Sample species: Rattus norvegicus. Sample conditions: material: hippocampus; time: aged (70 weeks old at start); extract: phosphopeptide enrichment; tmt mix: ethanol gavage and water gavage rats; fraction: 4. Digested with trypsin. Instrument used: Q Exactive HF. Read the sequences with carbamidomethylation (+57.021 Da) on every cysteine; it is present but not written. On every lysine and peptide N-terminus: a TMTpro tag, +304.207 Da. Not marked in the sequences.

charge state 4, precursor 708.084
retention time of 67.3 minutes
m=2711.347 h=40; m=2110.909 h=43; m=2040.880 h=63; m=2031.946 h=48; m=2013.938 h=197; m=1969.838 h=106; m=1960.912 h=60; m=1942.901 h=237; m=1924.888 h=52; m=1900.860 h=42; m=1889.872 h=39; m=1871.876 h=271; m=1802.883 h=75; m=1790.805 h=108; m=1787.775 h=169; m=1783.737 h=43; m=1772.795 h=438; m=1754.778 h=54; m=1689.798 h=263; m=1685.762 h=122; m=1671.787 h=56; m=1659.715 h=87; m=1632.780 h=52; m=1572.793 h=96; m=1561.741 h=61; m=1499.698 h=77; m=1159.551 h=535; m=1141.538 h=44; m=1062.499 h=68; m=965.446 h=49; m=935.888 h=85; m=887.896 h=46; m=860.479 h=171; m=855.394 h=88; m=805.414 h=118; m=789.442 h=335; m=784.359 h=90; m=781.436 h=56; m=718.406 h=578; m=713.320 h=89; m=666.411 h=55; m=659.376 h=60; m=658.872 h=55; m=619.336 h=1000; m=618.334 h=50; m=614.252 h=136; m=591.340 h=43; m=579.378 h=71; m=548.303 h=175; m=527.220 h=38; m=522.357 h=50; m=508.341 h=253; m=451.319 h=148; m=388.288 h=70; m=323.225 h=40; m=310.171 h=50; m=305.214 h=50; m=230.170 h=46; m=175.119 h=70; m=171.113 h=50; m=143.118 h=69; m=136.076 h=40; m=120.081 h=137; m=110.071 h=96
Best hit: DGAAVAAVSADRDS[Phospho]PPCSGLNATSR
Chance of being right: 95%
Modifications: phosphorylation on S14
Formula: C105[13C]7H187N34[15N]2O45PS
Calculated monoisotopic mass: 2828.3085 Da
Backbone bonds with an ion: 12 of 24
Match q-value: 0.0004
Order not shown by the fragments: D1-A3, A10-S14, S18-S24
Annotation: b4 (619.336) | b5 (718.406) | y11 (1159.551) | y17-H3PO4 (1772.795) | b6 (789.442) | y18-H3PO4 (1871.876) | y19-H3PO4 (1942.901) | b3 (548.303) | b7 (860.479) | y16-H3PO4 (1685.762) | y8 (805.414) | y18 (1969.838) | b14-H3PO4 (1572.793) | y17 2+ (935.888) | y14-H3PO4 (1499.698) | y1 (175.119) | internal AV-CO (143.118) | y10 (1062.499) | y19 (2040.880) | internal AV (171.113) | intact tag (305.214) | y9 (965.446) | a4 (591.340) | y16 (1783.737)